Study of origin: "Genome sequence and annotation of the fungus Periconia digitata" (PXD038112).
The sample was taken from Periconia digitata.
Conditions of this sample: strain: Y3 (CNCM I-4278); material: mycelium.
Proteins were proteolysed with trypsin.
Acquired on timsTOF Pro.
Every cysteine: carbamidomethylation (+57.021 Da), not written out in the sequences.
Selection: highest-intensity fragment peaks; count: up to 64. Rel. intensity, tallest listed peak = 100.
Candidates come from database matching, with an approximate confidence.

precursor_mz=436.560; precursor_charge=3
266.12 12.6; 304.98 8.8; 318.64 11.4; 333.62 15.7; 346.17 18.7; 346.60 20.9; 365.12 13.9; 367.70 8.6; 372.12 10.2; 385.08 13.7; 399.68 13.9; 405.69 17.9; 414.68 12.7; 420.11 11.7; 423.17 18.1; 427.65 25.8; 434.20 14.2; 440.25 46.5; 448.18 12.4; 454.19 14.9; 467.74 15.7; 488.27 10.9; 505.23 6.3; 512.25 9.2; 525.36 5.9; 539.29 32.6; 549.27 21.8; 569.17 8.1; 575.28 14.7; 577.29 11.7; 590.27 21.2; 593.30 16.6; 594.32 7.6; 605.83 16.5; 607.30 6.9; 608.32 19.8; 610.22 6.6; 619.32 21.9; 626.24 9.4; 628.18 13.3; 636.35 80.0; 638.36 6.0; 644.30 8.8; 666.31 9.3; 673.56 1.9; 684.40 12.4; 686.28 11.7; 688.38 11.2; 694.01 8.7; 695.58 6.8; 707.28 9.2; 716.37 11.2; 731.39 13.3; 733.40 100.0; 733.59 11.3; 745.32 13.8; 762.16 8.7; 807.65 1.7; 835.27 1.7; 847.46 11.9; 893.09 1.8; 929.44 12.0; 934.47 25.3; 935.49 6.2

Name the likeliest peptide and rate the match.
PLYSNPPVHGAR (very strong, 99%)

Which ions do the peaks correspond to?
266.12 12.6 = internal HGA; 304.98 8.8 = ?; 318.64 11.4 = ?; 333.62 15.7 = ?; 346.17 18.7 = ?; 346.60 20.9 = ?; 365.12 13.9 = ?; 367.70 8.6 = ?; 372.12 10.2 = ?; 385.08 13.7 = ?; 399.68 13.9 = ?; 405.69 17.9 = ?; 414.68 12.7 = ?; 420.11 11.7 = ?; 423.17 18.1 = ?; 427.65 25.8 = ?; 434.20 14.2 = ?; 440.25 46.5 = ?; 448.18 12.4 = ?; 454.19 14.9 = ?; 467.74 15.7 = y9^2; 488.27 10.9 = ?; 505.23 6.3 = ?; 512.25 9.2 = ?; 525.36 5.9 = ?; 539.29 32.6 = y5; 549.27 21.8 = y10^2; 569.17 8.1 = ?; 575.28 14.7 = b5; 577.29 11.7 = ?; 590.27 21.2 = ?; 593.30 16.6 = ?; 594.32 7.6 = ?; 605.83 16.5 = y11^2; 607.30 6.9 = ?; 608.32 19.8 = ?; 610.22 6.6 = ?; 619.32 21.9 = y6-17; 626.24 9.4 = ?; 628.18 13.3 = ?; 636.35 80.0 = y6; 638.36 6.0 = ?; 644.30 8.8 = ?; 666.31 9.3 = ?; 673.56 1.9 = ?; 684.40 12.4 = ?; 686.28 11.7 = ?; 688.38 11.2 = ?; 694.01 8.7 = ?; 695.58 6.8 = ?; 707.28 9.2 = ?; 716.37 11.2 = y7-17; 731.39 13.3 = ?; 733.40 100.0 = y7; 733.59 11.3 = ?; 745.32 13.8 = ?; 762.16 8.7 = ?; 807.65 1.7 = ?; 835.27 1.7 = ?; 847.46 11.9 = y8; 893.09 1.8 = ?; 929.44 12.0 = ?; 934.47 25.3 = y9; 935.49 6.2 = ?